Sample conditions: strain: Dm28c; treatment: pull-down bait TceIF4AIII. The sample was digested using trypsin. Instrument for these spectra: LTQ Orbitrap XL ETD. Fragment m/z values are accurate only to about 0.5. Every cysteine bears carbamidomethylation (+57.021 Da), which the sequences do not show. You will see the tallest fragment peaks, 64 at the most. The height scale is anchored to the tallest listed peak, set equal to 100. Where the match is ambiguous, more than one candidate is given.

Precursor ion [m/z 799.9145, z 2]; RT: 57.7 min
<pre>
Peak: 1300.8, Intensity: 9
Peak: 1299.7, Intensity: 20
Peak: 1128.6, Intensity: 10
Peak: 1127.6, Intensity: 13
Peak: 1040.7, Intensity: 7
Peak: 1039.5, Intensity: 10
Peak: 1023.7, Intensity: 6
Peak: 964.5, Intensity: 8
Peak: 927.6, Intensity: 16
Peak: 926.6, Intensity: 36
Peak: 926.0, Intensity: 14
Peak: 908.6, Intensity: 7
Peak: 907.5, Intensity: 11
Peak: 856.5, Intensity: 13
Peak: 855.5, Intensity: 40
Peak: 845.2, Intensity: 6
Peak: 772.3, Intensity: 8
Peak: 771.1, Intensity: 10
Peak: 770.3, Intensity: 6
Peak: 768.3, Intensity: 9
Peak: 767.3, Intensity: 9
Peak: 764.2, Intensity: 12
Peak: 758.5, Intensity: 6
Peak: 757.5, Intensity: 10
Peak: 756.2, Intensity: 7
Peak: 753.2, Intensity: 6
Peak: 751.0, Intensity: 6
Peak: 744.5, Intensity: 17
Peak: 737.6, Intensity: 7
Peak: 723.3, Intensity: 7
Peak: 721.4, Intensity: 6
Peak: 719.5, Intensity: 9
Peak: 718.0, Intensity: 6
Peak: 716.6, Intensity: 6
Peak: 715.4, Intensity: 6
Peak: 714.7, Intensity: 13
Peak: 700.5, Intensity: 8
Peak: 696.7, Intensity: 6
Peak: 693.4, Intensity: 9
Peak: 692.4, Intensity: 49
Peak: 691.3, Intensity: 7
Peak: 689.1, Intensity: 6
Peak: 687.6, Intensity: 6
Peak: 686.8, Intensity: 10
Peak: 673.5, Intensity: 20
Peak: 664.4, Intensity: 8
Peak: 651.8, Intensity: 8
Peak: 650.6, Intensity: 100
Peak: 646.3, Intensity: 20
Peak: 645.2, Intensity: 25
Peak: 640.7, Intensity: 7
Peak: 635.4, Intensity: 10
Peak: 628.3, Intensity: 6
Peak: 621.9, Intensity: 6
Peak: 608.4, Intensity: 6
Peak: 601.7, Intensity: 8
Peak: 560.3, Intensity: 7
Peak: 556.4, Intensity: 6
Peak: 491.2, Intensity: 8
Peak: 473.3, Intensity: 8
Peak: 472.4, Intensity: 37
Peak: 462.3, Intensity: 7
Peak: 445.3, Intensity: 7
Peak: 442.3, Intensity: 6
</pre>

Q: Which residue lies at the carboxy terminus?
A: It is arginine (R).

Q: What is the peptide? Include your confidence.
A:
  AVEPYIAYGYPSLR	0.99

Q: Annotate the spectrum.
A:
* 472.4 = y4
* 473.3 = y4 iso1
* 560.3 = b5
* 635.4 = y5
* 650.6 = y11++
* 673.5 = b6
* 692.4 = y6
* 693.4 = y6 iso1
* 744.5 = b7
* 855.5 = y7
* 856.5 = y7 iso1
* 907.5 = b8
* 926.6 = y8
* 927.6 = y8 iso1
* 964.5 = b9
* 1039.5 = y9
* 1040.7 = y9 iso1
* 1127.6 = b10
* 1128.6 = b10 iso1
* 1299.7 = y11
* 1300.8 = y11 iso1